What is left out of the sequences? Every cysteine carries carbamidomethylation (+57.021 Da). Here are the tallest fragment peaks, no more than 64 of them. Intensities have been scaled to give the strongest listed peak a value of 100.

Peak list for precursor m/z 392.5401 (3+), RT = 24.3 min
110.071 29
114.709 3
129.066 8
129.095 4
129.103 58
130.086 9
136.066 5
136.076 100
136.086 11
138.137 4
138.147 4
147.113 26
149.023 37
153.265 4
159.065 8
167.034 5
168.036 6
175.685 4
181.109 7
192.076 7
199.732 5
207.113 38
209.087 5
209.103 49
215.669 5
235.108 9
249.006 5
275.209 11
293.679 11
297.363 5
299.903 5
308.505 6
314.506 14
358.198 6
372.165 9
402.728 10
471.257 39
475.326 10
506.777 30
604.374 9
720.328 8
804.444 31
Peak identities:
- 147.113: y(1) +K
- 275.209: y(2) +K
- 475.326: y(4) +SI
- 604.374: y(5) +E
- 804.444: y(7) +AE
- 402.728: y(7)(2+)
- 471.257: y(8)(2+) +H
- 314.506: y(8)(3+)
- 506.777: y(9)(2+) +A
- 235.108: b(2) +YA
- 372.165: b(3) +H
- 129.103: y(1)-H2O
- 130.086: y(1)-NH3
- 293.679: y(5)-H2O(2+)
- 207.113: a(2)
- 181.109: internal-AH-CO
- 209.103: internal-AH
- 110.071: H immonium
- 136.076: Y immonium
Top hit: YAHAEESIKK [firm]
Modified residues: none
Precursor mass error: +0.2 ppm
Backbone bonds with an ion: 7 of 9

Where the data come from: The biological source of the sample is Homo sapiens. Fragmentation method: HCD.